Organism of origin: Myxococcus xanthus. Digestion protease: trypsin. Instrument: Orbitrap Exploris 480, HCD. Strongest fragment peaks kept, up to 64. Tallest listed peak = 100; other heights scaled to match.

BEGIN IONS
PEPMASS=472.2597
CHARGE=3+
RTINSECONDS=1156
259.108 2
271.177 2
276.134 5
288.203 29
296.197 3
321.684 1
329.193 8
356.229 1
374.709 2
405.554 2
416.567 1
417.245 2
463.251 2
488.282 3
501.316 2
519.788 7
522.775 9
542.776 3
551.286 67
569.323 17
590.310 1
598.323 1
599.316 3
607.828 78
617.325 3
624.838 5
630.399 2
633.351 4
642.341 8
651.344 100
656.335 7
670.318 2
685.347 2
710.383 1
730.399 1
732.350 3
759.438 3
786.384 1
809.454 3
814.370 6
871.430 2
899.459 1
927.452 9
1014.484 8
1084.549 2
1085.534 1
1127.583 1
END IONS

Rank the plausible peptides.
1) LSLGGVRDEAEIR [very high, 99%]

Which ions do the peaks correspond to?
288.203 y2 +IR, 417.245 y3 +E, 488.282 y4 +A, 617.325 y5 +E, 732.350 y6 +D, 522.775 y9²⁺ +GVR, 551.286 y10²⁺ +G, 607.828 y11²⁺ +L, 405.554 y11³⁺, 651.344 y12²⁺ +S, 271.177 y2-NH3, 599.316 y5-H2O, 871.430 y7-NH3, 542.776 y10-NH3²⁺, 642.341 y12-H2O²⁺, 296.197 b3-H2O